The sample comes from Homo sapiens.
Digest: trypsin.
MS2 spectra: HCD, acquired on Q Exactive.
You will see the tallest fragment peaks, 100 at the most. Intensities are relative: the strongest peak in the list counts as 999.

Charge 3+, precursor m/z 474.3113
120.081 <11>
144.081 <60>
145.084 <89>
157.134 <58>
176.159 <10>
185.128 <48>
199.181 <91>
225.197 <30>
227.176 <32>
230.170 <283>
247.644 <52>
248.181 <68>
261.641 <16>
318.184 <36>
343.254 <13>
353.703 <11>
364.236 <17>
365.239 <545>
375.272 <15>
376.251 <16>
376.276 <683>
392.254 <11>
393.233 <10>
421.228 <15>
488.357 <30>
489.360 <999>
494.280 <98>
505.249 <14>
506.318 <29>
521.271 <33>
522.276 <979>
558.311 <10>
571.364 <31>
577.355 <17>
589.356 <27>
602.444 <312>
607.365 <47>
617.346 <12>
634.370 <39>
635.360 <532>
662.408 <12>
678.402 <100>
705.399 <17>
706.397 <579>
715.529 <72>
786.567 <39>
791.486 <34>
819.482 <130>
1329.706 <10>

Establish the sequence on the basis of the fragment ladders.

Neutral precursor mass: 1419.912 Da, from m/z 474.3113 at charge 3+.

y series (read from the C-terminus; start 19.018, water plus a proton):
y1 376.276: +357.258 = K(+229.16)
y2 489.360: +113.084 = L/I
y3 602.444: +113.084 = L/I
y4 715.529: +113.085 = L/I
y5 786.567: +71.038 = A
Difference between MH+ and the last y ion: 634.35 = a gap (residues unknown)

Start at 1.007 (a proton) and follow the b series from the N-terminus:
b1 393.233: +392.226 = Y with the terminal +229.16
b2 522.276: +129.043 = E
b3 635.360: +113.084 = L/I
b4 706.397: +71.037 = A
b5 819.482: +113.085 = L/I
The whole peptide (MH+ - H2O) lies 583.43 above the last b ion, matching a gap (residues unknown)

Record: peptide (+229.16)-YELALILK(+229.16), matched; mass 1419.911 Da, calculated. The steps do not tell L from I, so the letters chosen there are not shown by the ladders.

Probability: 0.99
Peak assignments: 157.13 -> internal LA-28, 185.13 -> internal LA, 199.18 -> internal LI-28, 227.18 -> internal LI, 230.17 -> intact tag, 365.24 -> a1, 376.28 -> y1, 393.23 -> b1, 489.36 -> y2, 494.28 -> a2, 522.28 -> b2, 602.44 -> y3, 607.37 -> a3, 617.35 -> b3-18, 635.36 -> b3, 678.40 -> a4, 706.40 -> b4, 715.53 -> y4, 786.57 -> y5, 791.49 -> a5, 819.48 -> b5